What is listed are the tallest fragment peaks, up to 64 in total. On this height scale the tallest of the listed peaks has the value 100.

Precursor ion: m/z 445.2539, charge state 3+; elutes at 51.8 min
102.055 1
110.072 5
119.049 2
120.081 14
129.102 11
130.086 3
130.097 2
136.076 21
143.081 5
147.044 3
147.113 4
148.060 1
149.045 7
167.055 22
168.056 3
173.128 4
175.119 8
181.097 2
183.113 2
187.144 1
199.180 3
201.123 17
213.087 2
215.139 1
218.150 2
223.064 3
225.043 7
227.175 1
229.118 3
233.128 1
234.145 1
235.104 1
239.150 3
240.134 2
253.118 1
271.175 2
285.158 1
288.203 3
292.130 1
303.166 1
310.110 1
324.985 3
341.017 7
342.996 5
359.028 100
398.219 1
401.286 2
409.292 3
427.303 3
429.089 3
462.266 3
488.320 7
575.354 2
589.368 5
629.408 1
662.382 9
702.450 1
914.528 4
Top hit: YQKPDLTSIIR (confidence 0.99)
Chemical formula: C60H100N16O18 | Backbone bonds with an ion: 8 of 10 | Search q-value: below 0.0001 | Organism: Drosophila melanogaster | Measured neutral mass: 1332.740 Da | Order not fixed by the main ion series: Y1-Q2, P4-D5
Labelled peaks: {"imm(Y)": 136.076, "y_1": 175.119, "y_2-NH3": 271.175, "y_2": 288.203, "b_2": 292.130, "y_3": 401.286, "y_4": 488.320, "y_5": 589.368, "y_6": 702.450, "y_8": 914.528}

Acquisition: The material is from Drosophila melanogaster. Proteins were digested with trypsin. Mass spectrometer Q Exactive, fragmentation HCD.